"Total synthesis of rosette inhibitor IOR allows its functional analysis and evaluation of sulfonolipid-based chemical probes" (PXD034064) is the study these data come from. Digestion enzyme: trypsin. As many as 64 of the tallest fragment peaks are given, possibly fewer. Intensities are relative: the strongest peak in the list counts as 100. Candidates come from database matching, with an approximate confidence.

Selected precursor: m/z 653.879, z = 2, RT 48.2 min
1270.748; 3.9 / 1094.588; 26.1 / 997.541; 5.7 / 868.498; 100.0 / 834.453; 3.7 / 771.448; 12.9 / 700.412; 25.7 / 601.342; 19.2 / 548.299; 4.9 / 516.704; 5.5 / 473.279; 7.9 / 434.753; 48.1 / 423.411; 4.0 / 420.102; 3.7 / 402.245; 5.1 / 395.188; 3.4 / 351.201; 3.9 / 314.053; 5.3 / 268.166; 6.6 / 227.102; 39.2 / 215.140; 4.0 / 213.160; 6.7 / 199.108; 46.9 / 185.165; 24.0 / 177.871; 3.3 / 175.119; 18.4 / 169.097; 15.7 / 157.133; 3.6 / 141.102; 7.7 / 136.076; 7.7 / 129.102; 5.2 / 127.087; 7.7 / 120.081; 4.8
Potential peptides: {"LVPEPAVQAQVR": "firm, 99%"}
Matched intensity: 85%
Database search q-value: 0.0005
Protein's organism: Salpingoeca rosetta
Annotation:
1270.748; 3.9 "none" / 1094.588; 26.1 "y10" / 997.541; 5.7 "y9" / 868.498; 100.0 "y8" / 834.453; 3.7 "none" / 771.448; 12.9 "y7" / 700.412; 25.7 "y6" / 601.342; 19.2 "y5" / 548.299; 4.9 "none" / 516.704; 5.5 "none" / 473.279; 7.9 "y4" / 434.753; 48.1 "y8^2" / 423.411; 4.0 "none" / 420.102; 3.7 "none" / 402.245; 5.1 "y3" / 395.188; 3.4 "none" / 351.201; 3.9 "none" / 314.053; 5.3 "none" / 268.166; 6.6 "internal PAV" / 227.102; 39.2 "internal PE" / 215.140; 4.0 "none" / 213.160; 6.7 "b2" / 199.108; 46.9 "internal PE-CO" / 185.165; 24.0 "a2" / 177.871; 3.3 "none" / 175.119; 18.4 "y1" / 169.097; 15.7 "internal PA" / 157.133; 3.6 "none" / 141.102; 7.7 "internal PA-CO" / 136.076; 7.7 "none" / 129.102; 5.2 "none" / 127.087; 7.7 "none" / 120.081; 4.8 "none"